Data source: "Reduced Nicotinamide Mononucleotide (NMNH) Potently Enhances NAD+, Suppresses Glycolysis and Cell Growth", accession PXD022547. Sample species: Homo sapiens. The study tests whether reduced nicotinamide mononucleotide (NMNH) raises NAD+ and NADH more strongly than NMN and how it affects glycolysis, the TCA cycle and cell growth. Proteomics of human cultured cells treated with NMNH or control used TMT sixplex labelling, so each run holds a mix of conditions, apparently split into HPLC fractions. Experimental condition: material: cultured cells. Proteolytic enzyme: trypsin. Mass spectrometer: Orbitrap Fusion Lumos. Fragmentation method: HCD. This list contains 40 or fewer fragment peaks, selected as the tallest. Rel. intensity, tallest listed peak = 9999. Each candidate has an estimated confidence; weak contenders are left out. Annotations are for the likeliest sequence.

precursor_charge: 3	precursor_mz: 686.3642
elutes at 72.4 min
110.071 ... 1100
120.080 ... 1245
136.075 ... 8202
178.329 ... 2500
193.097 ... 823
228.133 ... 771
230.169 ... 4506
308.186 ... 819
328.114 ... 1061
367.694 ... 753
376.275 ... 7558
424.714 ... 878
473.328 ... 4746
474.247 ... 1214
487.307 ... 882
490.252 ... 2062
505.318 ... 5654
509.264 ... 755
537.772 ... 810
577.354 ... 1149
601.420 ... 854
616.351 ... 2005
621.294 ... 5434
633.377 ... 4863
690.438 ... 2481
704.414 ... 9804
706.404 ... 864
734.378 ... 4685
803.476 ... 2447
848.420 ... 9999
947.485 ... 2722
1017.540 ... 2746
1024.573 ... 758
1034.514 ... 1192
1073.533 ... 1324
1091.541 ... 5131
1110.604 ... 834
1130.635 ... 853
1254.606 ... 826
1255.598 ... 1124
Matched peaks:
- immonium Y, 136.08
- IN internal, 228.13
- whole tag, 230.17
- y(3)-H2O(2+), 308.19
- y(1), 376.28
- y(2)-H2O, 487.31
- b(2), 490.25
- y(2), 505.32
- y(3)-NH3, 616.35
- b(3), 621.29
- y(3), 633.38
- y(4), 704.41
- b(4), 734.38
- y(5), 803.48
- b(5), 848.42
- b(6), 947.49
- b(7), 1034.51
- b(8)-H2O, 1073.53
- b(8), 1091.54
- y(8), 1110.60
- b(9), 1254.61
Call: [TMT6plex]-MEMINVSGYVAQEK[TMT6plex]
Est. probability: 99%
Calculated monoisotopic mass: 2056.0739 Da
Mass error: -1.5 ppm
Share of listed intensity explained: 75%
From protein: Lon protease homolog, mitochondrial (LONP1, P36776)
Position in protein: 653-666
Precursor neutral mass: 2056.071 Da
Residues whose order the peaks leave open: M1-E2